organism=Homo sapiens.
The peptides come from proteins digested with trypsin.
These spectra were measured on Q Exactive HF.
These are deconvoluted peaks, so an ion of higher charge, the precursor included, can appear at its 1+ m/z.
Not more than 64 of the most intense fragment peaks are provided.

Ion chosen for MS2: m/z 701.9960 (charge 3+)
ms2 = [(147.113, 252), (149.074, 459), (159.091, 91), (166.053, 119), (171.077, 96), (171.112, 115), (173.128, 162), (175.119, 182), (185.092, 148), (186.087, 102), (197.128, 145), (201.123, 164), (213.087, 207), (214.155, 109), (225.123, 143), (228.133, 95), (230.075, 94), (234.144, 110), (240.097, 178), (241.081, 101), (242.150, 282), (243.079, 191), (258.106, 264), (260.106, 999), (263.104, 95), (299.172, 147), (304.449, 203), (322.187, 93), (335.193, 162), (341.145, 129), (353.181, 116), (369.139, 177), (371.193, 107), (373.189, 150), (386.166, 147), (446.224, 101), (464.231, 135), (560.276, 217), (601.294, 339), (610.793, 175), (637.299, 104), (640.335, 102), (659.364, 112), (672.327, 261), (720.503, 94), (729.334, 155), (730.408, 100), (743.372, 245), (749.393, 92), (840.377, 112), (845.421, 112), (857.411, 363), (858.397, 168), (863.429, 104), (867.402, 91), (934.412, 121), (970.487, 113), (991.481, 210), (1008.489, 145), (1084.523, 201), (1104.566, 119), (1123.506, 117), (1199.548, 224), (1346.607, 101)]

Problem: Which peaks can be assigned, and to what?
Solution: [(147.113, "y1"), (234.144, "y2"), (243.079, "b2-NH3"), (260.106, "b2"), (299.172, "internal LNA"), (335.193, "y3"), (353.181, "internal LQE-H2O"), (371.193, "internal LQE"), (373.189, "b3"), (386.166, "internal QEQ"), (446.224, "y4-H2O"), (464.231, "y4"), (601.294, "y5"), (672.327, "y6"), (729.334, "y13-NH3 2+"), (743.372, "y7"), (840.377, "y8-NH3"), (857.411, "y8"), (970.487, "y9"), (1084.523, "y10"), (1199.548, "y11"), (1346.607, "y12")]

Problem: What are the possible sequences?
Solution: MQLQEQFDNLNAAHETSK - 99%

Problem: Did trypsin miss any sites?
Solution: Zero.

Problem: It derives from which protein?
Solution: Microtubule-associated tumor suppressor 1 (MTUS1, Q9ULD2), residues 1031 to 1048.